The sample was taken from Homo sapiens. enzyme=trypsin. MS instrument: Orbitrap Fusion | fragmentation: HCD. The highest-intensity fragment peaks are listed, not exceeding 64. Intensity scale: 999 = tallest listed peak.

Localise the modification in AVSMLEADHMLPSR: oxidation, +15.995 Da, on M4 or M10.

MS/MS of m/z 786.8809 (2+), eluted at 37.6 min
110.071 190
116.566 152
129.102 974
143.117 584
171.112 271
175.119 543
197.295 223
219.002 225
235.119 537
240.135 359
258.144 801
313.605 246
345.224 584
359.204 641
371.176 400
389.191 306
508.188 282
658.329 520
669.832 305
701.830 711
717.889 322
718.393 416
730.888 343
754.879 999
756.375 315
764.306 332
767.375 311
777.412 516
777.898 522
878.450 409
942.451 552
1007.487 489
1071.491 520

So it is M10: AVSMLEADHM(ox)LPSR. For y6 at 756.375, y8 at 942.451 and y9 at 1071.491, M10 gives a match and placement on M4 gives none.

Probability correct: 0.99
Ion assignments:
110.07  immonium H
143.12  a2
171.11  b2
175.12  y1
240.14  b3-H2O
258.14  b3
359.20  y3
371.18  b4-H2O
389.19  b4
669.83  y12-CH4SO^2+
701.83  y12^2+
754.88  precursor-CH4SO^2+
756.38  y6
878.45  y8-CH4SO
942.45  y8
1007.49  y9-CH4SO
1071.49  y9